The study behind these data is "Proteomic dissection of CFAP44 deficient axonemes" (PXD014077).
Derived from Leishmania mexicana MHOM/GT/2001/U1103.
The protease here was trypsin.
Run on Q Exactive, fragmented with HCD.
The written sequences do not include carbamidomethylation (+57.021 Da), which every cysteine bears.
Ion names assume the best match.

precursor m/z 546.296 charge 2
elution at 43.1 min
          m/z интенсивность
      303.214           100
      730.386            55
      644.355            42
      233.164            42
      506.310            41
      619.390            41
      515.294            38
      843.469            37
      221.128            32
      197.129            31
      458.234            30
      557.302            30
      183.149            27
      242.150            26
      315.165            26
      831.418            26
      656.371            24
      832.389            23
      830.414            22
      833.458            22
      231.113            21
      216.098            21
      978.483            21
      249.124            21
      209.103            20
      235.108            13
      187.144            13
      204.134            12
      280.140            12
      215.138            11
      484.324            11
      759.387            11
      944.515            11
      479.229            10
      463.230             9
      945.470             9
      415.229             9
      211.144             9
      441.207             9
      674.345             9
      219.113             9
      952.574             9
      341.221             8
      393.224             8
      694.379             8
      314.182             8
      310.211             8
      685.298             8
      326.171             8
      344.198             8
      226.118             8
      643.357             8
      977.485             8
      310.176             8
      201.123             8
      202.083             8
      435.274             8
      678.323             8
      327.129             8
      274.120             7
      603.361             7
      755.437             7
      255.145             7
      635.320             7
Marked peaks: 303.21 = y2; 515.29 = y4; 643.36 = y5; 730.39 = y6; 843.47 = y7; 944.52 = y8; 249.12 = b2; 674.35 = b6; 231.11 = b2-H2O; 344.20 = b3-H2O; 221.13 = a2
Proposed peptide: FTLSQPDKR
How sure: 0.99
Modified residues: none
Chemical formula: C48H78N14O15
Theoretical neutral mass: 1090.5771 Da
Cleavages seen: 7 of 8
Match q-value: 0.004
Specificity: one end was not made by the enzyme
Order not fixed by the main ion series: K8-R9